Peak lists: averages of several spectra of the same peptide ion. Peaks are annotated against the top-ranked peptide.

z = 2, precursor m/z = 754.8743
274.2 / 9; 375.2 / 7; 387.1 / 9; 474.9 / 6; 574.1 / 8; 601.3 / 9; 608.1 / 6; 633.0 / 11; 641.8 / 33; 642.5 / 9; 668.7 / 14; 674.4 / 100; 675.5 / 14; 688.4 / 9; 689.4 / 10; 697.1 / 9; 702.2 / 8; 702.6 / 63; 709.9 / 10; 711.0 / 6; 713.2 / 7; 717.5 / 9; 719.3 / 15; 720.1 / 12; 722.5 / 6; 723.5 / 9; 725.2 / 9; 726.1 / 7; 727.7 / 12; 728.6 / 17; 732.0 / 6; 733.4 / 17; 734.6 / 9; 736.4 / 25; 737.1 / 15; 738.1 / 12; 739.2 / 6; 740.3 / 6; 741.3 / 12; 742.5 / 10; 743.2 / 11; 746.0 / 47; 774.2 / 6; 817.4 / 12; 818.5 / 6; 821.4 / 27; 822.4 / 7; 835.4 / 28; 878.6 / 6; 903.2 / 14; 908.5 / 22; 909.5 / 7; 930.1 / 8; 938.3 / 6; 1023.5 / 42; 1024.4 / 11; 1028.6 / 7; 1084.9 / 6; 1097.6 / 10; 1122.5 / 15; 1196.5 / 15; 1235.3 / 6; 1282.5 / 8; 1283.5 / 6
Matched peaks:
* 274.2 = y2
* 387.1 = b3
* 601.3 = b5
* 641.8 = y11 2+
* 674.4 = y6
* 675.5 = y6 13C
* 688.4 = b6
* 746.0 = precursor-H2O 2+
* 817.4 = b7-H2O
* 818.5 = b7-H2O 13C
* 821.4 = y7
* 822.4 = y7 13C
* 835.4 = b7
* 908.5 = y8
* 909.5 = y8 13C
* 1023.5 = y9
* 1024.4 = y9 13C
* 1122.5 = y10
* 1282.5 = y11
* 1283.5 = y11 13C
ID: LLC(+57.02)VDSFPTSDVR (0.99)
Mods: carbamidomethylation on C3 | Molecular formula: C65H105N17O22S | Explained intensity: 47% | Cleavages seen: 7 of 12

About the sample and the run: Sample from Schizosaccharomyces pombe. The experiment used CID for fragmentation. Fragment tolerance: 0.5 m/z.